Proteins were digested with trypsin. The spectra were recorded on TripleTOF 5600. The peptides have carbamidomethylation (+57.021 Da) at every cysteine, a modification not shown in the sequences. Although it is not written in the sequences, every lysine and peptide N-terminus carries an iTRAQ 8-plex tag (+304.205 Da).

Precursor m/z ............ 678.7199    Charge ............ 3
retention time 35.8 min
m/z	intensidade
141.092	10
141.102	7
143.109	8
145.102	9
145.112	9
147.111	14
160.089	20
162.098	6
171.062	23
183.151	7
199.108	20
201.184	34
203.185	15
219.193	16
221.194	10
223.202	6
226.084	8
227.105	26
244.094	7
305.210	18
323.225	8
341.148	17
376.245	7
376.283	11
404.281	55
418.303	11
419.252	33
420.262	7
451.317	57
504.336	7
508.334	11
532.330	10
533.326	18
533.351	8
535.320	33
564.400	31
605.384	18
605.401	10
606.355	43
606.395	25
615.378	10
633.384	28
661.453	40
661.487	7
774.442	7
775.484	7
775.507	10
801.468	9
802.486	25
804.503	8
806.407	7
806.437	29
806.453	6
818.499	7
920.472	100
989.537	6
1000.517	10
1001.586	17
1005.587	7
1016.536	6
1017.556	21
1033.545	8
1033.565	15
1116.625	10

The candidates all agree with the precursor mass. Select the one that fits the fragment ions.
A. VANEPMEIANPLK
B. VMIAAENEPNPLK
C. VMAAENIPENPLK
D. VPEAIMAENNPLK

Final answer: C, VMAAENIPENPLK. b and y ions with a match: 5 for A, 8 for B, 11 for C and 5 for D.

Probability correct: 99%
Marked peaks:
- 305.210: tag ion
- 376.283: a1
- 404.281: b1
- 451.317: y1
- 535.320: b2
- 564.400: y2
- 606.355: b3
- 661.453: y3
- 775.507: y4
- 806.437: b5
- 920.472: b6
- 1001.586: y6
- 1016.536: b7-NH3
- 1033.565: b7